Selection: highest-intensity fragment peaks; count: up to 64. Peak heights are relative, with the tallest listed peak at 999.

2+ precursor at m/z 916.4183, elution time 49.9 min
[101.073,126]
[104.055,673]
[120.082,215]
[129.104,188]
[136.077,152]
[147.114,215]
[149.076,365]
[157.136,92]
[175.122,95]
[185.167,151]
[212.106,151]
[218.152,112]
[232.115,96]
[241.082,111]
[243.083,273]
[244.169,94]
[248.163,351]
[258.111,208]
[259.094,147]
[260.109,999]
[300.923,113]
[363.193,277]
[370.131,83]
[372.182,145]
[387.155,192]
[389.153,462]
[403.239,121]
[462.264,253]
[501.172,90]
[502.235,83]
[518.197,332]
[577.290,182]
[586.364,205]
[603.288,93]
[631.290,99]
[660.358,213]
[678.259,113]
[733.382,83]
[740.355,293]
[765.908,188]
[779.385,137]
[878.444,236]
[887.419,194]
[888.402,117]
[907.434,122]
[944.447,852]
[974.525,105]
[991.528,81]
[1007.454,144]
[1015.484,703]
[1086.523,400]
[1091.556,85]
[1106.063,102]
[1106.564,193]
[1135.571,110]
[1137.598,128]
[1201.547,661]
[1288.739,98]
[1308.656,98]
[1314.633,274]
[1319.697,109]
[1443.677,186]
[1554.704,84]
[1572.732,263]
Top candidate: MQEELDAAGFYDVDTK
Chance of being right: 99%
Mods: none; Molecular formula: C79H118N18O30S; Calculated monoisotopic mass: 1830.7982 Da; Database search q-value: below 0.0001
Peaks accounted for: immonium Q = 101.073; immonium M = 104.055; immonium F = 120.082; y1-18 = 129.104; immonium Y = 136.077; y1 = 147.114; a2 = 232.115; int(EE-18) = 241.082; b2-17 = 243.083; y2 = 248.163; int(QE) = 258.111; int(EE) = 259.094; b2 = 260.109; y3 = 363.193; int(EEL) = 372.182; int(QEE) = 387.155; b3 = 389.153; y4 = 462.264; b4-17 = 501.172; b4 = 518.197; y5 = 577.290; y6 = 740.355; y7 = 887.419; y8 = 944.447; y9 = 1015.484; y10 = 1086.523; y11 = 1201.547; y12 = 1314.633; y13 = 1443.677; y14-18 = 1554.704; y14 = 1572.732

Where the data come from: Recorded for this sample: material: bacterial cells; medium: meat simulation medium; time: exponential growth phase. Proteins were cut into peptides with trypsin. Fragmentation: HCD; instrument: Q Exactive HF-X.